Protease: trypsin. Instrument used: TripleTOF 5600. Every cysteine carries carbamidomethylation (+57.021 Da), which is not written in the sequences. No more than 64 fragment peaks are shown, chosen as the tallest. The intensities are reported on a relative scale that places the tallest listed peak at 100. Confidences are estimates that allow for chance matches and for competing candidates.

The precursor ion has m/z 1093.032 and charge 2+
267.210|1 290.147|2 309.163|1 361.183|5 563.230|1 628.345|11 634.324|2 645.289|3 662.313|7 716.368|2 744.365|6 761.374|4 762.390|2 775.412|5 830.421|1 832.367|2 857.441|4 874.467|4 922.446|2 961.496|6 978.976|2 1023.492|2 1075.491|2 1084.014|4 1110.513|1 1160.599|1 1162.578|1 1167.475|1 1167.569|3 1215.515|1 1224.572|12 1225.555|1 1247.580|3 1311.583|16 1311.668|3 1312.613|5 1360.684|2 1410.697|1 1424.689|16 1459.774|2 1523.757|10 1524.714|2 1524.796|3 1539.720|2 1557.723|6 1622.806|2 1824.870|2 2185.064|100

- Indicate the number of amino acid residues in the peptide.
  21 residues.

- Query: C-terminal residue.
  That is arginine (R).

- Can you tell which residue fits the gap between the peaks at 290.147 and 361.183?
  They sit 71.036 apart, and that matches alanine (A) (residue mass 71.037).

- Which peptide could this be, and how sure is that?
  1. DLYGNVVLSGGSTM[Oxidation]FPGIADR (0.99)

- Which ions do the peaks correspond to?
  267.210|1 [unassigned] 290.147|2 [y2] 309.163|1 [unassigned] 361.183|5 [y3] 563.230|1 [unassigned] 628.345|11 [y6] 634.324|2 [a6] 645.289|3 [b6-NH3] 662.313|7 [b6] 716.368|2 [unassigned] 744.365|6 [b7-NH3] 761.374|4 [b7] 762.390|2 [y15²⁺] 775.412|5 [y7] 830.421|1 [unassigned] 832.367|2 [unassigned] 857.441|4 [b8-NH3] 874.467|4 [b8] 922.446|2 [y8] 961.496|6 [b9] 978.976|2 [y19²⁺] 1023.492|2 [y9] 1075.491|2 [unassigned] 1084.014|4 [prec-H2O²⁺] 1110.513|1 [y10] 1160.599|1 [unassigned] 1162.578|1 [b12] 1167.475|1 [unassigned] 1167.569|3 [y11] 1215.515|1 [unassigned] 1224.572|12 [y12] 1225.555|1 [unassigned] 1247.580|3 [unassigned] 1311.583|16 [y13] 1311.668|3 [unassigned] 1312.613|5 [unassigned] 1360.684|2 [y14-CH4SO] 1410.697|1 [unassigned] 1424.689|16 [y14] 1459.774|2 [unassigned] 1523.757|10 [y15] 1524.714|2 [unassigned] 1524.796|3 [unassigned] 1539.720|2 [b15-H2O] 1557.723|6 [b15] 1622.806|2 [y16] 1824.870|2 [b18] 2185.064|100 [prec]

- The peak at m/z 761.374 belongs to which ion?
  Peak at m/z 761.374, assigned b7: the first 7 residues (DLYGNVV), charge 1+.

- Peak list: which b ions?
  b6, b7, b8, b9, b12, b15 and b18.

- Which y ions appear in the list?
  y2, y3, y6, y7, y8, y9, y10, y11, y12, y13, y14, y15, y16 and y19.

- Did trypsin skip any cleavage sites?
  Count: 0.